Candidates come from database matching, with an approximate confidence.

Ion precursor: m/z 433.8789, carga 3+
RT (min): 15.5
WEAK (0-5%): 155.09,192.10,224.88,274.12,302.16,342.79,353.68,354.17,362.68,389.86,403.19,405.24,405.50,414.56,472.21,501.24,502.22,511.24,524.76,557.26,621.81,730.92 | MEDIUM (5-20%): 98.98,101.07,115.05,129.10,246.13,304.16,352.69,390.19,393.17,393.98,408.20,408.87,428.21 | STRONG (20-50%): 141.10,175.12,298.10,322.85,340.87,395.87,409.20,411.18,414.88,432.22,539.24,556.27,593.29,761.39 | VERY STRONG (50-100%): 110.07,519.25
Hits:
* HC(cam)IQK(gg)SQER - 0.99
Elemental formula: C51H86N20O18S
Calculated mass: 1298.6150 Da
Precursor error: -0.1 ppm
Intensity explained: 50%
Backbone bonds with an ion: 7 of 8
Protein match: Argininosuccinate synthase (Ass1, P16460)
Residues: 336-344
Species: Mus musculus
Observed mass: 1298.615 Da
Stretches of unproven order: H1-C2
Interpreted peaks: 519.25 (y4+), 110.07 (imm(H)), 298.10 (b2+), 432.22 (y3+), 539.24 (b4+), 175.12 (y1+), 761.39 (y5+), 411.18 (b3+), 304.16 (y2+), 246.13 (int(C(cam)I-CO)), 393.17 (b3-H2O+), 101.07 (imm(Q)), 502.22 (y4-NH3+), 501.24 (y4-H2O+), 274.12 (int(C(cam)I))

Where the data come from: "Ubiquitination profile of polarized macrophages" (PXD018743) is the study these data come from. Origin (species): Mus musculus. Sample details: material: macrophages; treatment: interleukin-4; extract: K-ε-GG ubiquitin remnant peptide enrichment. Digested with trypsin. Instrument: Q Exactive (fragmentation by HCD).